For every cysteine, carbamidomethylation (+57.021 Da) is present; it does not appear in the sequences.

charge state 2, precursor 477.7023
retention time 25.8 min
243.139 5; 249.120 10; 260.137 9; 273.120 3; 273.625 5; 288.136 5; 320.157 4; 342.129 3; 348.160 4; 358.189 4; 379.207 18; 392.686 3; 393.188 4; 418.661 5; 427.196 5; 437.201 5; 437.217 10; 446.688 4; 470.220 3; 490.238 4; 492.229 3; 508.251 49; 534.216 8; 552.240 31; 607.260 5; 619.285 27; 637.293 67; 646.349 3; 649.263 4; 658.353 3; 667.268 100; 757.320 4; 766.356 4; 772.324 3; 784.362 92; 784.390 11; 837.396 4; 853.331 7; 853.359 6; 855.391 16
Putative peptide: TWDDFDR [high]
Modifications: none
Molecular formula: C42H55N11O15
Mass error: +2.2 ppm
Precursor neutral mass: 953.390 Da
Annotated peaks: {"437.217": "y3", "552.240": "y4", "667.268": "y5", "853.359": "y6", "288.136": "b2", "273.120": "y2-NH3", "649.263": "y5-H2O", "418.661": "y6-NH3++", "260.137": "a2"}

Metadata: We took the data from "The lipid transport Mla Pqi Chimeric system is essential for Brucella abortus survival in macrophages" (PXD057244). The sample analysed here came from Brucella abortus. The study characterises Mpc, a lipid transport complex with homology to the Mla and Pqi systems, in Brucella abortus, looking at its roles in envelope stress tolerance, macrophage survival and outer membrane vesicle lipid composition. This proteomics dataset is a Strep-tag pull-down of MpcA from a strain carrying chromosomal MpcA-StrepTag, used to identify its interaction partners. Experimental condition: material: cell lysate; extract: Strep-tag affinity pull-down of MpcA (MagStrep XT beads). Proteolysis was carried out with trypsin. The peptides were measured on timsTOF Pro.